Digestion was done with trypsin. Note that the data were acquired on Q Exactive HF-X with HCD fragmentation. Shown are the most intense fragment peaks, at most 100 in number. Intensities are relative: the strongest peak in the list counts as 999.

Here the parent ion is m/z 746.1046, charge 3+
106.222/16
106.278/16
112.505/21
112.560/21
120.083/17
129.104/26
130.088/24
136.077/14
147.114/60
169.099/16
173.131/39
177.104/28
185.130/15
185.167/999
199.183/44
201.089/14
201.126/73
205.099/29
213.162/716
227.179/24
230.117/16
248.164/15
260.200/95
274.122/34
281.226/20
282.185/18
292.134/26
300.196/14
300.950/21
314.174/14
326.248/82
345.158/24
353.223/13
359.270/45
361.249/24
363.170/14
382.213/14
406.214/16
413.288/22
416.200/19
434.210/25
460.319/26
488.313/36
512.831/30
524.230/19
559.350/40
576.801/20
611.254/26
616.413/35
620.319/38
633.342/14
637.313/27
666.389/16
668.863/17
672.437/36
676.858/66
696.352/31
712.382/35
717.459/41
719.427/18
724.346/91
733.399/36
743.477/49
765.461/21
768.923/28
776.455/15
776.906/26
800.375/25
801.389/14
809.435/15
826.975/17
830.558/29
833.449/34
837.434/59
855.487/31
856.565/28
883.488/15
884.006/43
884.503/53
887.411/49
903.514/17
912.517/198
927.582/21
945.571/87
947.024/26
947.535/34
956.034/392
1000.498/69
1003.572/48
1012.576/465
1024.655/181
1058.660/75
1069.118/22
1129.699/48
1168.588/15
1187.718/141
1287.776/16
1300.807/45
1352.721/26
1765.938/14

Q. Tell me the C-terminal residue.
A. K = lysine.

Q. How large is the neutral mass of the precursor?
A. 2235.292 Da, where the mass equals 3 times (m/z − 1.00728).

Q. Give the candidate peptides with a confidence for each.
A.
* VILSGGGTGGHIYPALALAEVIK | 0.99

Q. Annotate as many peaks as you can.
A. 185.167 [a2], 213.162 [b2], 1012.576 [y21^2], 956.034 [y20^2], 912.517 [y19^2], 1024.655 [y10], 1187.718 [y11], 260.200 [y2], 326.248 [b3], 201.126 [int LS], 147.114 [y1], 884.503 [y18^2+i], 743.477 [y7], 1003.572 [y21-H2O^2], 359.270 [y3], 1300.807 [y12], 199.183 [int IL-CO], 884.006 [y18^2], 559.350 [y5], 173.131 [int LS-CO], 672.437 [y6], 488.313 [y4], 855.487 [y17^2], 512.831 [y10^2], 856.565 [y8], 129.104 [y1-H2O], 947.024 [y20-H2O^2], 130.088 [y1-NH3], 227.179 [int IL], 1069.118 [y22^2], 282.185 [int PAL], 719.427 [y13^2], 826.975 [y16^2], 903.514 [y19-H2O^2], 169.099 [int PA], 185.130 [int AL], 776.455 [y15^2], 201.089 [int AE], 136.077 [imm. Y], 314.174 [int LAE], 353.223 [int PALA]

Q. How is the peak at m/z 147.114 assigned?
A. Identity of m/z 147.114: y1 - the last residue (K), charge 1+.

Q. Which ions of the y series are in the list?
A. y1, y2, y3, y4, y5, y6, y7, y8, y10, y11, y12, y13, y15, y16, y17, y18, y19, y20, y21 and y22.

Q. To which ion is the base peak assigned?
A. mz=185.167; ion=a2; description=the first 2 residues (VI), charge 1+, minus CO

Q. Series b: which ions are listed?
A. b2 and b3.